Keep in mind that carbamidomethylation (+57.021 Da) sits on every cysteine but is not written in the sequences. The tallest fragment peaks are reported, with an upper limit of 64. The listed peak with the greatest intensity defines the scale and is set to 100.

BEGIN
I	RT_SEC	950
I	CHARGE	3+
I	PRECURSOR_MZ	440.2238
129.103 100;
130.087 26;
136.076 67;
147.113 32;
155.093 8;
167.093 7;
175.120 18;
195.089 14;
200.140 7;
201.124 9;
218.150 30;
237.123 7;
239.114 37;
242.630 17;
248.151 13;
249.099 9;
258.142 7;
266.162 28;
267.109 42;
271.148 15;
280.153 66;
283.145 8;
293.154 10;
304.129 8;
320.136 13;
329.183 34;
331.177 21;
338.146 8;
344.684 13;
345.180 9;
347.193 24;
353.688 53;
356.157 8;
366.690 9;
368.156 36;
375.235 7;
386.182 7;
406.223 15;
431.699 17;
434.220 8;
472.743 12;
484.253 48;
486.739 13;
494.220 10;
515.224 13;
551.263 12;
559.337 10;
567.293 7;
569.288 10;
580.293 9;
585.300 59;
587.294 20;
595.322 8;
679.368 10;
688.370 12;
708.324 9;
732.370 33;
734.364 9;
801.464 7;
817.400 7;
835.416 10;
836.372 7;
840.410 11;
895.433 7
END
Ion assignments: 129.103 is y1-H2O; 130.087 is y1-NH3; 136.076 is imm Y; 147.113 is y1; 200.140 is y2-H2O; 201.124 is y2-NH3; 218.150 is y2; 239.114 is internal TH; 242.630 is y4(2+); 248.151 is b2-H2O; 249.099 is internal HE-H2O; 266.162 is b2; 267.109 is internal HE; 293.154 is y5(2+); 320.136 is internal HEA-H2O; 329.183 is y3-H2O; 338.146 is internal HEA; 347.193 is y3; 366.690 is y6(2+); 368.156 is internal THE; 386.182 is internal FTH; 406.223 is b4-H2O; 434.220 is prec-H2O(3+); 484.253 is y4; 486.739 is b8(2+); 515.224 is internal FTHE; 551.263 is b9(2+); 567.293 is y5-H2O; 569.288 is b5-H2O; 585.300 is y5; 587.294 is b5; 732.370 is y6; 734.364 is b6; 817.400 is b7-H2O; 835.416 is b7; 895.433 is y7
Possible peptides: {"HKGTYFTHEAK": "99%"}
PTMs: none; Molecular formula: C60H87N17O17; Cleavages seen: 8 of 10; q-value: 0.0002; From protein: Cell adhesion molecule 1 (CADM1, Q9BY67); Protein positions: 402-412; Taxon: Homo sapiens

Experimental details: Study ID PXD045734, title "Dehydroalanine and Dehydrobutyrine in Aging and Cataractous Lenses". Organism of origin: Homo sapiens. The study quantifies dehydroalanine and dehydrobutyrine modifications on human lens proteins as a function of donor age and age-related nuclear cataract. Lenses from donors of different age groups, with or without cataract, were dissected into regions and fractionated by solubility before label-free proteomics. Sample details: material: lens fiber cells; extract: urea-insoluble fraction. The digesting enzyme was trypsin. Acquisition: HCD on Q Exactive.